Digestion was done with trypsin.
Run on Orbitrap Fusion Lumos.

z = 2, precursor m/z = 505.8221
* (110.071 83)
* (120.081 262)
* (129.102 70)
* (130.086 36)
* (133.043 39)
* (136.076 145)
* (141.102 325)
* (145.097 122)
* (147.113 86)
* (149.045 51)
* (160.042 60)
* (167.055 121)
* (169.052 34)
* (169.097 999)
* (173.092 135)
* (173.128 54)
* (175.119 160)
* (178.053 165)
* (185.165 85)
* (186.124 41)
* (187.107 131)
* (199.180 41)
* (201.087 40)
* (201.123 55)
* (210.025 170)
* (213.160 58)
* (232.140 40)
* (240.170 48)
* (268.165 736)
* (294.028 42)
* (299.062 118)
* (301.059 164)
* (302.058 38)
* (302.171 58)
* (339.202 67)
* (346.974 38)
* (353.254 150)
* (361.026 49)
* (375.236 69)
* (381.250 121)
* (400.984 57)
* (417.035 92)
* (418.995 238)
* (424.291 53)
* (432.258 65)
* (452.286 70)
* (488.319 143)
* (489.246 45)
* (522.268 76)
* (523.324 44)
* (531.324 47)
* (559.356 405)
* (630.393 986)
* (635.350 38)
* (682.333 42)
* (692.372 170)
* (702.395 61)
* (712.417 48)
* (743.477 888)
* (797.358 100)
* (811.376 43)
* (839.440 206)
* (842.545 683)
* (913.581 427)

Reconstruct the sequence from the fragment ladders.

A precursor at m/z 505.8221 with charge 2+ means a neutral mass of 1009.630 Da.

Reading the y ions from the C-terminus, with water plus a proton (19.018) as the start:
y1 175.119: +156.101 = R
y3 375.236: +200.117 = maybe L/I + S, or T + V; order not shown
y4 488.319: +113.083 = L/I
y5 559.356: +71.037 = A
y6 630.393: +71.037 = A
y7 743.477: +113.084 = L/I
y8 842.545: +99.068 = V
y9 913.581: +71.036 = A
Beyond the last y ion, up to the whole peptide (MH+): 97.06 = P

From the N-terminus, the b series, with one proton (1.007) as its origin:
b2 169.097: +168.090 = maybe A + P; order not shown
b3 268.165: +99.068 = V
b4 381.250: +113.085 = L/I
b5 452.286: +71.036 = A
b6 523.324: +71.038 = A

These steps get as far as PAVLAAL[200.117 Da]R, leaving the gaps open. Each L may be isoleucine.

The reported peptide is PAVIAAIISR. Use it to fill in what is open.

IS weighs 200.116, for the gap of 200.117.
Its calculated mass is 1009.628 Da, and the precursor gives 1009.630.

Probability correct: 0.99
Identified fragments: 175.119 = y1, 375.236 = y3, 488.319 = y4, 559.356 = y5, 630.393 = y6, 743.477 = y7, 842.545 = y8, 913.581 = y9, 169.097 = b2, 268.165 = b3, 381.250 = b4, 452.286 = b5, 523.324 = b6, 141.102 = a2, 240.170 = a3, 353.254 = a4, 424.291 = a5, 173.128 = int(IS-CO), 185.165 = int(VI-CO), 201.123 = int(IS), 213.160 = int(VI)